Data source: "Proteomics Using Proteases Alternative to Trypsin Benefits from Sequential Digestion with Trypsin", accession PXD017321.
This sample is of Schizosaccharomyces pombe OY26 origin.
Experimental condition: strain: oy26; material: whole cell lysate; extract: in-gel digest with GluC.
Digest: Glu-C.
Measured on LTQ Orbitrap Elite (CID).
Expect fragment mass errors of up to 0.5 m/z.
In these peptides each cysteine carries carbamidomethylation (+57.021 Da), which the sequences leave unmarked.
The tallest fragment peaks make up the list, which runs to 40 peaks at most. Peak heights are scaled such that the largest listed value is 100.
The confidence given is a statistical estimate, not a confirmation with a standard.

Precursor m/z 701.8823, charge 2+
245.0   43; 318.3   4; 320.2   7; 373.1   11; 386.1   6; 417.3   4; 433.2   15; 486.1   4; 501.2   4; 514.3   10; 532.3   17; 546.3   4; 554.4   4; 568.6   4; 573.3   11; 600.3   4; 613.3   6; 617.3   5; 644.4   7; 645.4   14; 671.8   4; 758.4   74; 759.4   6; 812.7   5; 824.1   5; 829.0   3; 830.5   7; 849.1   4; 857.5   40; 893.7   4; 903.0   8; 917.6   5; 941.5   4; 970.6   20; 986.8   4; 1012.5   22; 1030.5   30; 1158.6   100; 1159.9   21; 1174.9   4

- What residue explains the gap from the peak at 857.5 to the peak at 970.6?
  Gap 113.1: leucine or isoleucine (L/I), residue mass 113.1.

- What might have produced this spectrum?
  IDGFLVGGASLKPE (prob. 0.99)

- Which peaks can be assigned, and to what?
  245.0 y2 | 373.1 y3 | 433.2 b4 | 546.3 b5 | 573.3 y5 | 617.3 a6 | 644.4 y6 | 645.4 b6 | 758.4 y8 | 759.4 b8 | 830.5 b9 | 857.5 y9 | 917.6 b10 | 970.6 y10 | 1012.5 b11-H2O | 1030.5 b11 | 1158.6 b12

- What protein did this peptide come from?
  Triosephosphate isomerase (tpi1, P07669), residues 226 to 239.